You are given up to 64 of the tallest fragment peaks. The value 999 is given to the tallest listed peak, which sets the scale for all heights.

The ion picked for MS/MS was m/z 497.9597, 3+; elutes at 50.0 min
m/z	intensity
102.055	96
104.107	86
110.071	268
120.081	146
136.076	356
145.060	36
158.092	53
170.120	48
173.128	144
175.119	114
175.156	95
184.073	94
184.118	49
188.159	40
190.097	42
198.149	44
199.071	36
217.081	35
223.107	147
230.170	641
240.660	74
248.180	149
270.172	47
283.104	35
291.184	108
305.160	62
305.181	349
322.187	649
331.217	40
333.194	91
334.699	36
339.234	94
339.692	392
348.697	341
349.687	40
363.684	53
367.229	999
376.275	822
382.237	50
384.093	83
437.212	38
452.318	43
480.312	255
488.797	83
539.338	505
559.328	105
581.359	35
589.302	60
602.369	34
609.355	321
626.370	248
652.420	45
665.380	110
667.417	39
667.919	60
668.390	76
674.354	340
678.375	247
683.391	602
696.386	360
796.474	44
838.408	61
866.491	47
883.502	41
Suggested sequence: (+229.16)-HIESLGSYK(+229.16)
Match confidence: confident, 99%
Modified residues: a TMT 6/10/11-plex tag on the N-terminus and a TMT 6/10/11-plex tag on K9 | Formula: C62[13C]8H112N14[15N]2O19 | Calculated monoisotopic mass: 1490.8499 Da | Share of listed intensity explained: 70% | Bonds covered: 8 of 8 | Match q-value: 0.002 | Source protein: Uncharacterized protein (PF3D7_1002900, Q8IK07) | Protein positions: 57-65 | Order not fixed by the main ion series: none
Fragment annotation:
* 376.275 = y1
* 539.338 = y2
* 270.172 = y2(2+)
* 626.370 = y3
* 683.391 = y4
* 796.474 = y5
* 883.502 = y6
* 367.229 = b1
* 184.118 = b1(2+)
* 480.312 = b2
* 240.660 = b2(2+)
* 609.355 = b3
* 305.181 = b3(2+)
* 696.386 = b4
* 348.697 = b4(2+)
* 866.491 = b6
* 665.380 = y4-H2O
* 333.194 = y4-H2O(2+)
* 678.375 = b4-H2O
* 339.692 = b4-H2O(2+)
* 339.234 = a1
* 452.318 = a2
* 581.359 = a3
* 668.390 = a4
* 145.060 = int GS
* 199.071 = int ES-H2O
* 217.081 = int ES
* 102.055 = imm. E
* 110.071 = imm. H
* 136.076 = imm. Y
* 230.170 = cleaved tag

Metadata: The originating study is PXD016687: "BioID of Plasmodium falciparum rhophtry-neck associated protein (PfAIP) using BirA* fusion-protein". Organism: Plasmodium falciparum. The study characterises the rhoptry protein ARO and its interacting protein AIP in Plasmodium falciparum and their role in red blood cell invasion. Proximity biotinylation (DiQ-BioID) was used: parasites expressing PfAIP-2xFKBP-GFP and a mCherry-FRB-BirA* ligase were split into rapalog-treated and untreated cultures, biotinylated proteins were enriched and compared by TMT labelling. Conditions of this sample: material: schizont-infected erythrocytes; genotype: PfAIP-2xFKBP-GFP with mCherry-FRB-BirA* ligase; extract: streptavidin enrichment of biotinylated proteins; method: TMT labelling, nanoLC-MS/MS Q Exactive Plus, positive DDA; mixed samples: rapalog-treated and untreated. The protein sample was treated with trypsin for digestion.